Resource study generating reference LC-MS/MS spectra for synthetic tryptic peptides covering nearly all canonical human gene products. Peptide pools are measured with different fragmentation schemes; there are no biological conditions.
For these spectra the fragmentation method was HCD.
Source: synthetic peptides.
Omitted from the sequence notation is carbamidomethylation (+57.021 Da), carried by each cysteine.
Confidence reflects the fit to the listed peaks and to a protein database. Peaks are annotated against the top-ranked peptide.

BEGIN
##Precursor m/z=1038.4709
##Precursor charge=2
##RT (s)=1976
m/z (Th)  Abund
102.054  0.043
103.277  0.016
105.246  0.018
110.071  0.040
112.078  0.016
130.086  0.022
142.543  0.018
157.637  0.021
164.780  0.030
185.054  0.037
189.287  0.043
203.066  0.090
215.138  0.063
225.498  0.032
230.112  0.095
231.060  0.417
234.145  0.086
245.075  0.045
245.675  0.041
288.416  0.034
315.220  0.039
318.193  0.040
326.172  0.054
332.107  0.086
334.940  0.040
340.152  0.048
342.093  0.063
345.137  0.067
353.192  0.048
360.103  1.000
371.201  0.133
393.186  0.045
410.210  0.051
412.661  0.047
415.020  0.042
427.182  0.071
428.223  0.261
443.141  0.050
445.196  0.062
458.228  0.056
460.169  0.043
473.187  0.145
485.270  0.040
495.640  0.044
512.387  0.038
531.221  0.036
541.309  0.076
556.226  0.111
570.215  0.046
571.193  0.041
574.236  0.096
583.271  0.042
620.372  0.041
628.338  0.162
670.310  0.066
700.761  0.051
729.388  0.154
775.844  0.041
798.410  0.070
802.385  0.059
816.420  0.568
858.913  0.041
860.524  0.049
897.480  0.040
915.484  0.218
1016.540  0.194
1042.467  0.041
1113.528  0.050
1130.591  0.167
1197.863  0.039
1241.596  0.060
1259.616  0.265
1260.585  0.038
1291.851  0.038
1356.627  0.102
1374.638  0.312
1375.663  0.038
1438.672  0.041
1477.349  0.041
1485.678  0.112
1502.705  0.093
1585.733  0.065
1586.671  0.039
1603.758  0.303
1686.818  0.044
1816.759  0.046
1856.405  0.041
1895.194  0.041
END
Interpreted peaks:
m/z 102.054: immonium E
m/z 110.071: immonium H
m/z 130.086: y1-NH3
m/z 203.066: a2
m/z 215.138: int(IT)
m/z 230.112: int(TQ)
m/z 231.060: b2
m/z 234.145: y2
m/z 245.075: int(DE)
m/z 332.107: a3
m/z 342.093: b3-H2O
m/z 345.137: int(TQD)
m/z 353.192: y3-H2O
m/z 360.103: b3
m/z 371.201: y3
m/z 410.210: y4-H2O
m/z 428.223: y4
m/z 460.169: int(DENT)
m/z 473.187: b4
m/z 541.309: y5
m/z 556.226: b5-H2O
m/z 574.236: b5
m/z 628.338: y6
m/z 729.388: y7
m/z 798.410: y8-H2O
m/z 802.385: y15^2
m/z 816.420: y8
m/z 858.913: y16^2
m/z 897.480: y9-H2O
m/z 915.484: y9
m/z 1016.540: y10
m/z 1130.591: y11
m/z 1241.596: y12-H2O
m/z 1259.616: y12
m/z 1356.627: y13-H2O
m/z 1374.638: y13
m/z 1485.678: y14-NH3
m/z 1502.705: y14
m/z 1585.733: y15-H2O
m/z 1603.758: y15
Putative peptide: DDEITQDENTVSTSLGHSK
Probability correct: 99%
Modifications: none
Formula: C83H134N24O38
Calculated mass: 2074.9291 Da
Precursor mass error: -0.9 ppm
Precursor neutral mass: 2074.927 Da